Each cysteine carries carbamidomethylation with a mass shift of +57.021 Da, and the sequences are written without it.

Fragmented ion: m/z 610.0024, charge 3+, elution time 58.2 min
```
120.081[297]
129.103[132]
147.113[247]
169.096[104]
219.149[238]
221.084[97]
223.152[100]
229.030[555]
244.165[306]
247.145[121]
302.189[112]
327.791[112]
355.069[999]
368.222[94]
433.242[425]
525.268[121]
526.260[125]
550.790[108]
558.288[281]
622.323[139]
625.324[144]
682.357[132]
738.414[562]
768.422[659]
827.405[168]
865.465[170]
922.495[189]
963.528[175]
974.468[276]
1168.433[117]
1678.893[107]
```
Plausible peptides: {"VTTHSVLPAGPPLGAGEPK": "99%"}
Modifications: none
Elemental formula: C82H134N22O25
Calculated mass: 1826.9890 Da
Precursor error: -2.0 ppm
Intensity explained: 47%
Bond coverage: 9 of 18
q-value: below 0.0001
From protein: Neuronal tyrosine-phosphorylated phosphoinositide-3-kinase adapter 1 (NYAP1, Q6ZVC0)
Protein positions: 469-487
Protein's organism: Homo sapiens
Neutral mass: 1826.985 Da
Fragment annotation: [(129.103, "y1-H2O"), (147.113, "y1"), (169.096, "internal PA"), (244.165, "y2"), (433.242, "y9²⁺"), (525.268, "internal PLGAGE"), (526.260, "b5"), (558.288, "y6"), (625.324, "b6"), (738.414, "b7"), (768.422, "y8"), (922.495, "y10"), (963.528, "b10")]

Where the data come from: Sample species: Homo sapiens. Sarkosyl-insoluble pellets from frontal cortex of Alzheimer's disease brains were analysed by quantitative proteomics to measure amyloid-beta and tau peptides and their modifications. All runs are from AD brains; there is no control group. Sample conditions: material: frontal cortex; clinical group: Alzheimer's disease. Proteins were digested with trypsin. The measurements used Orbitrap Eclipse as the mass spectrometer and HCD for fragmentation.